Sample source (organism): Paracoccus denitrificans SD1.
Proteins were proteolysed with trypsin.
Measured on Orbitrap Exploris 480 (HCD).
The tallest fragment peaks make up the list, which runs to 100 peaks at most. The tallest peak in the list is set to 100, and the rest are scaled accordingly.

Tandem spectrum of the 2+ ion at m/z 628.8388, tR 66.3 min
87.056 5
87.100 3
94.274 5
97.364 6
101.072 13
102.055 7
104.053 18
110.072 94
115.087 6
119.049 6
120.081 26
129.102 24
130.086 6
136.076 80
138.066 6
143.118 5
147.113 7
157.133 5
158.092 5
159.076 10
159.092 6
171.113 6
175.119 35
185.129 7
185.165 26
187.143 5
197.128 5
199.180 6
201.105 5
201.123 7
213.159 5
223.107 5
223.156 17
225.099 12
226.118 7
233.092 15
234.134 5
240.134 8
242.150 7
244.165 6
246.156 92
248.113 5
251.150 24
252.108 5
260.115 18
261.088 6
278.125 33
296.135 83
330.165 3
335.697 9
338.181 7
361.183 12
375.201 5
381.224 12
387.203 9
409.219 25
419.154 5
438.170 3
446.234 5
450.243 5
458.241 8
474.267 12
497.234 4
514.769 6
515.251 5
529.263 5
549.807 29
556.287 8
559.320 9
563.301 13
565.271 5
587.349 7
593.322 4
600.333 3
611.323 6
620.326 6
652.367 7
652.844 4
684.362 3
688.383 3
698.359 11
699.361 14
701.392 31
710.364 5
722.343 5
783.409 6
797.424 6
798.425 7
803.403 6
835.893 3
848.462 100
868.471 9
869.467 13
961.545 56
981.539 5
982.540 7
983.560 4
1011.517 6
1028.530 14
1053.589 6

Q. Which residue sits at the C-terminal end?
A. Residue: arginine (R).

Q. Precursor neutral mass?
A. The m/z less the proton mass (1.00728), all multiplied by 2, is 1255.663 Da.

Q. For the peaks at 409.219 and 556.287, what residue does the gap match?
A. The observed gap, 147.068, agrees with the residue mass of phenylalanine (F), 147.068.

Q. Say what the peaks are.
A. y1 +R (175.119) | y2 +A (246.156) | y3 +D (361.183) | y4 +L (474.267) | y5 +L (587.349) | y6 +N (701.392) | y7 +F (848.462) | y8 +L (961.545) | y9 2+ +H (549.807) | y10 2+ +S (593.322) | b2 +AS (159.076) | b3 +H (296.135) | b4 +L (409.219) | b5 +F (556.287) | b7 +NL (783.409) | b9 +LD (1011.517) | y1-NH3 (158.092) | y6-NH3 (684.362) | b3-H2O (278.125) | a4 (381.224) | precursor-NH3 2+ (620.326) | internal HL-CO (223.156) | internal SH (225.099) | internal HL (251.150) | internal SHL (338.181) | internal LFN (375.201) | Imm-N (87.056) | Imm-H (110.072) | Imm-F (120.081)

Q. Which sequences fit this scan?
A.
1) ASHLFNLLDAR (prob. 0.99)

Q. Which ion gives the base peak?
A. The peak at m/z 848.462 belongs to y7, i.e. the last 7 residues (FNLLDAR), charge 1+.

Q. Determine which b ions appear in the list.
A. b2, b3, b4, b5, b7 and b9.